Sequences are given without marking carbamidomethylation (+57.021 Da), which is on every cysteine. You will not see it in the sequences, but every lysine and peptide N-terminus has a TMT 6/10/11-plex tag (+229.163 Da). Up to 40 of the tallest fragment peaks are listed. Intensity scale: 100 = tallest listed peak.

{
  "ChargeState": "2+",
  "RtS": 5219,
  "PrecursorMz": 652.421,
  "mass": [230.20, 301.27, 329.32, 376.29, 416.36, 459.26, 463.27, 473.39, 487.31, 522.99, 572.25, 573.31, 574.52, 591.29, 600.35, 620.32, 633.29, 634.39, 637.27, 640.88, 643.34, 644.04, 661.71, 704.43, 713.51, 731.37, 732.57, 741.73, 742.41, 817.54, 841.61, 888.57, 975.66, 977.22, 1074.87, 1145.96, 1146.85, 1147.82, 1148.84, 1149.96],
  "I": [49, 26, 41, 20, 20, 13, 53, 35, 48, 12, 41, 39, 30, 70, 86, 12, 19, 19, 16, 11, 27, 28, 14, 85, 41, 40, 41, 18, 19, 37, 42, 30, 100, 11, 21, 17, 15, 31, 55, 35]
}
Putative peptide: VSAIIQSK
Estimated probability: 0.99
Mods: only the fixed ones
Elemental formula: C53[13C]8H108N12[15N]2O16
Theoretical neutral mass: 1302.8277 Da
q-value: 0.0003
Organism: Paratrimastix pyriformis
Precursor neutral mass: 1302.827 Da
Residues the ladder does not order: none
Peak identities: 301.27 = a1, 329.32 = b1, 376.29 = y1, 416.36 = b2, 459.26 = a3, 463.27 = y2, 487.31 = b3, 591.29 = y3, 600.35 = b4, 643.34 = precursor-H2O^2+, 704.43 = y4, 713.51 = b5, 817.54 = y5, 841.61 = b6, 888.57 = y6, 975.66 = y7

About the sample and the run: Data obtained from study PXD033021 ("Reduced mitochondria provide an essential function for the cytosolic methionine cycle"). Sample: Paratrimastix pyriformis. Conditions of this sample: material: cells; tmt channels: differential centrifugation subcellular fractions (LOPIT). The peptides result from digestion with trypsin. These are CID spectra acquired on Orbitrap Fusion. Expect fragment mass errors of up to 0.5 m/z.